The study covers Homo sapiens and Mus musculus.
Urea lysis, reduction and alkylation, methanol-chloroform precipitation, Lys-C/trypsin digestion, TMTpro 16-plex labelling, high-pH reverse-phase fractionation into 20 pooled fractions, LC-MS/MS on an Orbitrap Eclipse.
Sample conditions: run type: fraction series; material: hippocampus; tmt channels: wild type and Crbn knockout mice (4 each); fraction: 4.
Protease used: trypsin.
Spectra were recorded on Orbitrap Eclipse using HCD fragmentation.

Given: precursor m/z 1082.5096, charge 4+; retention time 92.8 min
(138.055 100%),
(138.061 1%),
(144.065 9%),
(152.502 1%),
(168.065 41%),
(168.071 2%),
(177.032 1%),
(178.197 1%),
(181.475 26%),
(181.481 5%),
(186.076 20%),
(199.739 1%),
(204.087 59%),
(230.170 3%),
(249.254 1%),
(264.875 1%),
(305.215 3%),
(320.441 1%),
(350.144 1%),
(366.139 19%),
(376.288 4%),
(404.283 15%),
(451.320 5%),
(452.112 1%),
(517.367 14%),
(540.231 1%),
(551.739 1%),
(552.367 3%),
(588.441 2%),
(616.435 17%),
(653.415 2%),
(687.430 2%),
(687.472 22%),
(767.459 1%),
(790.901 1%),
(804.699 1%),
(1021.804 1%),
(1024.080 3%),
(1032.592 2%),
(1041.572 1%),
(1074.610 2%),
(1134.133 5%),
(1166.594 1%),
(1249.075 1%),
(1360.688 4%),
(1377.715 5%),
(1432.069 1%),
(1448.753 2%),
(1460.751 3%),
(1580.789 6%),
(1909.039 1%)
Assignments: ox HexNAc fragment = 138.055, ox HexNAc fragment = 144.065, ox HexNAc-2H2O = 168.065, ox HexNAc-H2O = 186.076, ox HexNAc = 204.087, tag ion = 305.215, ox HexHexNAc = 366.139, a1 = 376.288, b1 = 404.283, y1 = 451.320, b2 = 517.367, PPSEE internal = 540.231, y2 = 552.367, a3 = 588.441, b3 = 616.435, y3 = 653.415, b4 = 687.472, y4 = 767.459, Y0²⁺ = 1032.592, Y1²⁺ = 1134.133, y8-NH3 = 1166.594, y10-NH3 = 1360.688, y10 = 1377.715, y11 = 1448.753
Shortlist:
* [+304.2071]-VLVAPPSEEANTTK[+304.2071] carrying about 2263 Da of N-glycan of unsettled composition: probable, 90%